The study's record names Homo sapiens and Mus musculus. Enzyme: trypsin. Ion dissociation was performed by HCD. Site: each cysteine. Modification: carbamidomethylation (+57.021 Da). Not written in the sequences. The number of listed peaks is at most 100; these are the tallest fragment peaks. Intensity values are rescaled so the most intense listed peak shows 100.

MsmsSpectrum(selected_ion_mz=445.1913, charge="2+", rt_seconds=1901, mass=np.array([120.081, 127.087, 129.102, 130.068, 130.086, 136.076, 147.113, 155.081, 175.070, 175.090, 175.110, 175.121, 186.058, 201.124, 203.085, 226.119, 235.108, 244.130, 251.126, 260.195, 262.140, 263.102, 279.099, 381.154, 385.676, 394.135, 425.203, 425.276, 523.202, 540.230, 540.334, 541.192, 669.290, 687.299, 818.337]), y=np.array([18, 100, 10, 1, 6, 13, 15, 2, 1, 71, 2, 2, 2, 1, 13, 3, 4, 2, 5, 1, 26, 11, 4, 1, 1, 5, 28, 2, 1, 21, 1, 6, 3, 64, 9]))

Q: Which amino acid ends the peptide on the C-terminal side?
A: That is lysine (K).

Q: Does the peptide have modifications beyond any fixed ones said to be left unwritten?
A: No reportable modification.

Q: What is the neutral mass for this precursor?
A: 888.368 Da [(m/z − 1.00728) × 2].

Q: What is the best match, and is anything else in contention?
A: AMFDYDK
How sure: firm, 99%

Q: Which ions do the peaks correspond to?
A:
147.11 y1
262.14 y2
425.20 y3
540.23 y4
687.30 y5
818.34 y6
203.09 b2
129.10 y1-H2O
130.09 y1-NH3
244.13 y2-H2O
523.20 y4-NH3
669.29 y5-H2O
175.09 a2
235.11 int(FD-CO)
263.10 int(FD)
279.10 int(DY)
541.19 int(FDYD)
120.08 imm F
136.08 imm Y

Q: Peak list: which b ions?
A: b2.

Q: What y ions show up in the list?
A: y1, y2, y3, y4, y5 and y6.

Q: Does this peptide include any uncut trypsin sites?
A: Missed sites: 0.

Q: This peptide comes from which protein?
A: Disks large homolog 2 (DLG2, Q15700, Homo sapiens), residues 543 to 549 (shared; other genes: 1).